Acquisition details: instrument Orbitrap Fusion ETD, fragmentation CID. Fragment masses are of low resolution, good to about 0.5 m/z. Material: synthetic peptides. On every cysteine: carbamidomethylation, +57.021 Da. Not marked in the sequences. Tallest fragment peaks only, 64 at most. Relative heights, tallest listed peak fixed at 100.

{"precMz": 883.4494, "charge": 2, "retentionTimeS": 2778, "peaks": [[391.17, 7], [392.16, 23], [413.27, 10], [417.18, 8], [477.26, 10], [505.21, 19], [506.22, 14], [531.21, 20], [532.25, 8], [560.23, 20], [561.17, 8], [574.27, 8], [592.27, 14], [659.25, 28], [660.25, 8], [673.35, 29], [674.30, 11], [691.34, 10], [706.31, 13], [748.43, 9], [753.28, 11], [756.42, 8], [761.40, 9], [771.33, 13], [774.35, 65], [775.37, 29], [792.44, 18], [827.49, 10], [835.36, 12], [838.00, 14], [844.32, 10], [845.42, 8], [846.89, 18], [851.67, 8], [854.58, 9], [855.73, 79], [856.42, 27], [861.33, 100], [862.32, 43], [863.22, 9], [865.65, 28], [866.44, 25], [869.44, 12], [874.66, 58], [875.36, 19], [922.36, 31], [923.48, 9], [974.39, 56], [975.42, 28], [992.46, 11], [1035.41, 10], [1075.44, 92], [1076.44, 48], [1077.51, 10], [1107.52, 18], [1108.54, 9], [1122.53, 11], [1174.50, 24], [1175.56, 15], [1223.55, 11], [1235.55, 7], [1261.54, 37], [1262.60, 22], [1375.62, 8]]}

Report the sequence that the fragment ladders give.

The precursor has m/z 883.4494 and charge 2+, which gives a neutral mass of 1764.884 Da.

y ladder as read from the C-terminus, with water plus a proton (19.018) as the base:
y(n) 417.18: +398.16 = a gap, left open
y(n) 531.21: +114.03 = N
y(n) 659.25: +128.04 = K/Q
y(n) 774.35: +115.10 = D
y(n) 861.33: +86.98 = S
y(n) 974.39: +113.06 = L/I
y(n) 1075.44: +101.05 = T
y(n) 1174.50: +99.06 = V
y(n) 1261.54: +87.04 = S
Last y ion to whole peptide (MH+): 504.35 = a gap, left open

b series | from N-terminus | start H+ (1.007):
b(n) 392.16: +391.15 = a gap, left open
b(n) 505.21: +113.05 = L/I
b(n) 592.27: +87.06 = S
b(n) 691.34: +99.07 = V
b(n) 792.44: +101.10 = T
b(n) 992.46: +200.02 = a gap consistent with A + E, or L/I + S, or T + V
b(n) 1107.52: +115.06 = D
b(n) 1235.55: +128.03 = K/Q

Sequence with mass gaps: {391.15}LSVTLSD(K/Q)N{398.16}. L = Leu or Ile.

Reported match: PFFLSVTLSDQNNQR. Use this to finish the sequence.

- PFF: calculated 391.190, observed 391.15
- NQR: calculated 398.203, observed 398.16
Total: 1764.879 Da calculated, 1764.884 Da from the precursor.

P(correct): 99%
Fragment ions:
  417.18 y3
  531.21 y4
  659.25 y5
  774.35 y6
  861.33 y7
  974.39 y8
  1075.44 y9
  1174.50 y10
  1261.54 y11
  761.40 y13++
  392.16 b3
  505.21 b4
  592.27 b5
  691.34 b6
  792.44 b7
  992.46 b9
  1107.52 b10
  1235.55 b11
  844.32 y7-NH3
  574.27 b5-H2O
  673.35 b6-H2O
  477.26 a4
  874.66 p-H2O++
  532.25 y4 isotope
  660.25 y5 isotope
  674.30 b6-H2O isotope
  775.37 y6 isotope
  862.32 y7 isotope
  975.42 y8 isotope
  1076.44 y9 isotope
  1108.54 b10 isotope
  1175.56 y10 isotope
  1262.60 y11 isotope